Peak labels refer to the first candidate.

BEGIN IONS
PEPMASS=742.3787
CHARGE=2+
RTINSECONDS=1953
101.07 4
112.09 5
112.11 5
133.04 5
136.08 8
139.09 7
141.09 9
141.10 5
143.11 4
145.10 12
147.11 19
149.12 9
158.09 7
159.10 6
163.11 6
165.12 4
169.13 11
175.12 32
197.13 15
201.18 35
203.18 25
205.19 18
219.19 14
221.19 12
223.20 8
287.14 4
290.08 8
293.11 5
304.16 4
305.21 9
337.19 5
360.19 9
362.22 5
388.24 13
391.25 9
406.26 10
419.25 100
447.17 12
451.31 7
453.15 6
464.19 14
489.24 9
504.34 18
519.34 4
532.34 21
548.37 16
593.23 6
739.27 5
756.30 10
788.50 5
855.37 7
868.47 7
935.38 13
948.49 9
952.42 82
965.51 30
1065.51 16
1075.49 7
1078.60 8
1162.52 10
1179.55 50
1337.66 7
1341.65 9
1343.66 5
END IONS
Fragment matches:
419.25,b1
952.42,y7
175.12,y1
532.34,b2
504.34,a2
1065.51,y8
197.13,internal PV
464.19,y3
935.38,y7-NH3
447.17,y3-NH3
169.13,internal PV-CO
756.30,y5
360.19,internal PVY
391.25,a1
489.24,internal PVYE
136.08,Imm-Y
290.08,internal EC(cam)
855.37,y6
158.09,y1-NH3
453.15,internal YEC(cam)
593.23,y4
293.11,internal YE
739.27,y5-NH3
112.09,Imm-R-NH3
133.04,Imm-C(cam)
304.16,y2
287.14,y2-NH3
Likeliest peptide: (itraq8)-NIPVYEC(cam)ER
P(correct): 0.99
PTMs: an iTRAQ 8-plex tag on the N-terminus and carbamidomethylation on C7
Theoretical neutral mass: 1482.7444 Da
Error: -1.0 ppm
Backbone bonds with an ion: 8 of 8
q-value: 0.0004
Precursor neutral mass: 1482.743 Da
Order not fixed by the main ion series: none

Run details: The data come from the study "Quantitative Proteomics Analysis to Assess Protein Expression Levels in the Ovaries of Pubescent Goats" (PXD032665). Taxon: Capra hircus. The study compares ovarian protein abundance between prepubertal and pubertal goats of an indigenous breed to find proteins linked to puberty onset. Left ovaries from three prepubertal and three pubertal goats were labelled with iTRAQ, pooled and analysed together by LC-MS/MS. The sample: strain: Anhui white goat; material: ovary; itraq mix: prepubertal and pubertal ovaries. Protein cleavage by trypsin. Source instrument: Q Exactive HF.